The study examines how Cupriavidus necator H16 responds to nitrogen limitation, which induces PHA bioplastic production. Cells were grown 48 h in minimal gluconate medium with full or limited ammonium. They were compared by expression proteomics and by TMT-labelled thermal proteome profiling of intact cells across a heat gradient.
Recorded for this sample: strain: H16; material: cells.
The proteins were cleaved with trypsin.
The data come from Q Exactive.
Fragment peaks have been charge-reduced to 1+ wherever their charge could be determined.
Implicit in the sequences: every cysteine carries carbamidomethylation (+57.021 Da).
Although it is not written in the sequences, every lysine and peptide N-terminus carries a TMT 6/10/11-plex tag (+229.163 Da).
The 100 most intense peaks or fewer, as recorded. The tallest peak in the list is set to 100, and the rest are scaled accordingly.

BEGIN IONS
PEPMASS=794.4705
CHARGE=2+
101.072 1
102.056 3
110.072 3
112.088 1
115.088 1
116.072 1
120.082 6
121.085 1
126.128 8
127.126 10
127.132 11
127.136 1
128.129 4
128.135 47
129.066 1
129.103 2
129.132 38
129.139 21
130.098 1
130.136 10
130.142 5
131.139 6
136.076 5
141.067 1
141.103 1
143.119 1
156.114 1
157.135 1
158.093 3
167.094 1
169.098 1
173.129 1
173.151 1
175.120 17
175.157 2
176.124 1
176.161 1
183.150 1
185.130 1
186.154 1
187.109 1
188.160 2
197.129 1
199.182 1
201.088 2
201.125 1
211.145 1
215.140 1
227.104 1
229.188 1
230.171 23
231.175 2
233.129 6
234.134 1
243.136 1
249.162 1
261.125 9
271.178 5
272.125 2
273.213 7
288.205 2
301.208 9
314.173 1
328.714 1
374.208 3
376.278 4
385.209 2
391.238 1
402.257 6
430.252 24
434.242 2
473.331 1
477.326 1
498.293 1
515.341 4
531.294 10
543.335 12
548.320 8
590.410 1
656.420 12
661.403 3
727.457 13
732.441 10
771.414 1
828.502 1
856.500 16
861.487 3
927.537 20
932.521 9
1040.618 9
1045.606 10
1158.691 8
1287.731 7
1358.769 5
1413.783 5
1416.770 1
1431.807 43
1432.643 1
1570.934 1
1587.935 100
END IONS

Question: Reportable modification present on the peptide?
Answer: No, none.

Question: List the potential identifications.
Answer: AEILAEALPYIR, probability 99%

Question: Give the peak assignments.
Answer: E immonium (102.056) | R-NH3 immonium (112.088) | reporter (126.128) | reporter (127.126) | reporter (127.132) | reporter (127.136) | reporter (128.129) | reporter (128.135) | reporter (129.132) | reporter (129.139) | reporter (130.136) | reporter (130.142) | reporter (131.139) | Y immonium (136.076) | int LA-CO (157.135) | y1-NH3 (158.093) | y1 (175.120) | y1+i (176.124) | int LP-CO (183.150) | int LA (185.130) | int AE (201.088) | int LP (211.145) | int EI-CO (215.140) | cleaved tag (230.171) | cleaved tag+i (231.175) | int PY-CO (233.129) | int PY-CO+i (234.134) | int EI (243.136) | int PY (261.125) | y2-NH3 (271.178) | int AEA (272.125) | a1 (273.213) | y2 (288.205) | b1 (301.208) | int LAE (314.173) | int LPY (374.208) | int LAEA (385.209) | a2 (402.257) | b2 (430.252) | y3-NH3 (434.242) | a3 (515.341) | y4-NH3 (531.294) | b3 (543.335) | y4 (548.320) | b4 (656.420) | y5 (661.403) | b5 (727.457) | y6 (732.441) | a6 (828.502) | b6 (856.500) | y7 (861.487) | b7 (927.537) | y8 (932.521) | b8 (1040.618) | y9 (1045.606) | y10 (1158.691) | y11 (1287.731) | parent (1587.935)

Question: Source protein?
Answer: Acetylglutamate kinase (argB, Q0KF61), residues 22 to 33.